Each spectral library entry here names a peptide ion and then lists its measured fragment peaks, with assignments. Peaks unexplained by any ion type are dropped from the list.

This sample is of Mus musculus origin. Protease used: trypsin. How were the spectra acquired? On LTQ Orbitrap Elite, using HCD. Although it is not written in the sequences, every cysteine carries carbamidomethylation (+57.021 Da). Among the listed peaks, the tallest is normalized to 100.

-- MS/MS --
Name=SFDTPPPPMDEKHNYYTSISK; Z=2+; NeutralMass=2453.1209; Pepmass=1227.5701
167.118:5 = internal PP-CO
171.113:6 = internal TP-CO
189.087:4 = internal TS
195.113:8 = internal PP
199.108:4 = internal TP
207.113:22 = a2
217.082:12 = internal DT
234.145:10 = y2
235.108:20 = b2
347.229:5 = y3
350.135:20 = b3
433.172:10 = b4-H2O
434.261:14 = y4
441.180:6 = internal PPMD
451.183:19 = b4
530.226:15 = b5-H2O
535.310:12 = y5
538.235:4 = internal PPPMD
548.236:10 = b5
617.291:4 = a6
627.279:6 = b6-H2O
635.287:12 = internal PPPPMD
645.289:8 = b6
724.328:4 = b7-H2O
856.898:7 = y14²⁺
861.428:5 = y7
896.420:6 = y15-H2O²⁺
905.428:36 = y15²⁺
905.929:45 = y15²⁺ iso1
945.448:5 = y16-NH3²⁺
953.954:34 = y16²⁺
975.476:8 = y8
993.477:7 = y17-H2O²⁺
1002.479:100 = y17²⁺
1053.005:7 = y18²⁺
1053.505:11 = y18²⁺ iso1
1111.001:4 = b19²⁺
1112.527:14 = y9
1218.561:8 = p-H2O²⁺
1240.629:4 = y10
1369.672:11 = y11
1712.787:10 = y14
1809.844:20 = y15
1906.890:21 = y16
Estimated probability: 99%